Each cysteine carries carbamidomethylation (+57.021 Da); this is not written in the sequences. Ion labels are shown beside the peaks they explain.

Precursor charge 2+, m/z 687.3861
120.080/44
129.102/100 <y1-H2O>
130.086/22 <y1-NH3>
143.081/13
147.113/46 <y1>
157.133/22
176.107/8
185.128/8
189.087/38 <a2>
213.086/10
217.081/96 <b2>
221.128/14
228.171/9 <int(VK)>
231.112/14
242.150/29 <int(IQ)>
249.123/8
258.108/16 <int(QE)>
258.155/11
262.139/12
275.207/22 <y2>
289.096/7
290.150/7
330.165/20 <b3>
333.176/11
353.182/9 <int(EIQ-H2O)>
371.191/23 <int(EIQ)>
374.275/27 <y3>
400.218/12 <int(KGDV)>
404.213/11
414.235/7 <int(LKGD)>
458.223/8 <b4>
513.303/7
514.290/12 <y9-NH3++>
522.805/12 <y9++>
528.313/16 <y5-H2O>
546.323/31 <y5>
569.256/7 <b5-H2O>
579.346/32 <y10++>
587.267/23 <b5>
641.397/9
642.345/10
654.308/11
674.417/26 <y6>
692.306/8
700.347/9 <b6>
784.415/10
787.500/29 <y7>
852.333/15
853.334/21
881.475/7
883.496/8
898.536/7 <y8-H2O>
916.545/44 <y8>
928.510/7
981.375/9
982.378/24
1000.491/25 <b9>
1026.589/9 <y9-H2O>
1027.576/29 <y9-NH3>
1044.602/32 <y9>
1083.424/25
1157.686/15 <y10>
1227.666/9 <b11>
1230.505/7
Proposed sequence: SEIQELKGDVKK
Match confidence: firm
Could also be: none
Precursor mass error: +1.1 ppm
Intensity explained: 69%
Bonds covered: 9 of 11
From protein: Xin actin-binding repeat-containing protein 1 (XIRP1, Q702N8)
Location: 219-230

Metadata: Species: Homo sapiens. Digestion was done with trypsin. MS/MS fragmentation: HCD.